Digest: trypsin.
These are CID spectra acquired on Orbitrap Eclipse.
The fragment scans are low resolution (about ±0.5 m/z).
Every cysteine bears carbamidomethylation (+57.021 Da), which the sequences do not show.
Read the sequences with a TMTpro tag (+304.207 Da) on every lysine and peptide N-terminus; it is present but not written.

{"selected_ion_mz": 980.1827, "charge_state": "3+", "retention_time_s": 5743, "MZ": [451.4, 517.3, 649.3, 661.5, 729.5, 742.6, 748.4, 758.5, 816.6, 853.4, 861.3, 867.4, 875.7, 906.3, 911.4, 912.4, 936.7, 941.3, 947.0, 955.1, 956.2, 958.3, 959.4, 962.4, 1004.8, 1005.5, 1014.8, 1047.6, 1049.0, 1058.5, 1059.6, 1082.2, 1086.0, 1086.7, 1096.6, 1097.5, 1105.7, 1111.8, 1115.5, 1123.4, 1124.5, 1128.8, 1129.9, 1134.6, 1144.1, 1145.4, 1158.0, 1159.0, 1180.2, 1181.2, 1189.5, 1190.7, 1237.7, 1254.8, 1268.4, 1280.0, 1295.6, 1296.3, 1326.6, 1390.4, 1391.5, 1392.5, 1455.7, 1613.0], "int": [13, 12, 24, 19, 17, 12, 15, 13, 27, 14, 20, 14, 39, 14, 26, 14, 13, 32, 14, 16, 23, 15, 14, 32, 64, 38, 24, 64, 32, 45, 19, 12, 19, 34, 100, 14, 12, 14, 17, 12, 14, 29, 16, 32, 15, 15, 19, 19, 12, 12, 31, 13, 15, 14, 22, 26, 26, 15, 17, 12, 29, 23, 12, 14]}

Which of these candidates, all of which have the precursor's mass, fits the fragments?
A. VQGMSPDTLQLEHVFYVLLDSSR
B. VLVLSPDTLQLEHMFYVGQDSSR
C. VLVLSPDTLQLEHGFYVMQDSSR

(B)
Ion types: b and y; matched: 5 for A, 22 for B and 14 for C.

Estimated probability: 99%
Fragment matches: 1096.6 [b16++], 1058.5 [y9+], 875.7 [b13++], 941.3 [b14++], 1189.5 [y10+], 816.6 [b5+], 911.4 [y8+], 1295.6 [b20++], 649.3 [y6+], 1014.8 [b15++], 956.2 [y16++], 1268.4 [y22++], 1059.6 [y9+ 13C], 1326.6 [y11+], 729.5 [b4+], 748.4 [y7+], 1613.0 [b12+], 912.4 [y8+ 13C], 1190.7 [y10+ 13C], 1105.7 [y19++], 1455.7 [y12+], 517.3 [b2+], 742.6 [b11++]